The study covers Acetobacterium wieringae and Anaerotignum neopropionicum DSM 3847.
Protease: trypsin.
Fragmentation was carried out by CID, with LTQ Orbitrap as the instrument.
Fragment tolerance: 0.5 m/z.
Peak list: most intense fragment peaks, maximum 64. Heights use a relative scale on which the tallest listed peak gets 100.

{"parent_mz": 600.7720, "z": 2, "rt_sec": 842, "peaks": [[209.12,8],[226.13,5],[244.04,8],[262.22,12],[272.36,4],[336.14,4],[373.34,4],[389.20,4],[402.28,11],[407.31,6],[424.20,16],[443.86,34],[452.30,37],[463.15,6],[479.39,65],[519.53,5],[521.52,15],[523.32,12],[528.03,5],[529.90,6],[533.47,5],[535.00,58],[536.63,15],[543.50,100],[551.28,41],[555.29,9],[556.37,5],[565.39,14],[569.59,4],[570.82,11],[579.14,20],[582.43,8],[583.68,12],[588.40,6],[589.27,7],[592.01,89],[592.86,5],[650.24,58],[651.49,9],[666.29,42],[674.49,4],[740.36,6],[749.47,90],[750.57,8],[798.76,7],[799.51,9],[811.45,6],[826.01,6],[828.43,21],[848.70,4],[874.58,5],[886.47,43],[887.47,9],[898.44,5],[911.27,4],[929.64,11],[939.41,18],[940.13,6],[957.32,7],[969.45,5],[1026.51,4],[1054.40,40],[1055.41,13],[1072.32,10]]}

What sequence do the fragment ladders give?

A neutral mass of 1199.529 Da follows from the precursor at m/z 600.7720 with charge 2+.

Starting from water plus a proton (19.018), the y series reads from the C-terminus:
y2 262.22: +243.20 = a mass that would fit D + K/Q, or E + N, or G + W, or R + S
y4 535.00: +272.78 = a mass that would fit C(+57.02) + L/I, or S + W
y5 650.24: +115.24 = D
y6 749.47: +99.23 = V
y7 886.47: +137.00 = H
y8 957.32: +70.85 = A
y9 1072.32: +115.00 = D
From the final y ion to the whole peptide (MH+): 128.22 = a mass that would fit K/Q, or A + G

From a start of one proton (1.007), the b ions read from the N-terminal end:
b? 244.04: +243.03 = a mass that would fit D + K/Q, or E + N, or G + W, or R + S
b? 452.30: +208.26 = a mass that would fit A + H
b? 551.28: +98.98 = V
b? 666.29: +115.01 = D
b? 939.41: +273.12 = a mass that would fit C(+57.02) + L/I, or S + W
b? 1054.40: +114.99 = D
The gap from the last b ion to the whole peptide (MH+, less water) is 128.13, which corresponds to K/Q

Combined: [gap 128.22]DAHVD[gap 273.12]D(K/Q). These steps give only the mass of each gap.

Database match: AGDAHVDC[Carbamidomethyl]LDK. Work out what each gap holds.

128.22: AG, 128.059 by calculation
273.12: C[Carbamidomethyl]L, 273.115 by calculation
The peptide's calculated mass is 1199.524 Da.

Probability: 99%
Assigned peaks:
262.22: y2
535.00: y4
650.24: y5
749.47: y6
886.47: y7
443.86: y7^2
957.32: y8
479.39: y8^2
1072.32: y9
536.63: y9^2
565.39: y10^2
244.04: b3
452.30: b5
551.28: b6
666.29: b7
939.41: b9
1054.40: b10
226.13: b3-18
424.20: a5
523.32: a6
1026.51: a10
592.01: precursor-18^2
750.57: y6+i
887.47: y7+i
1055.41: b10+i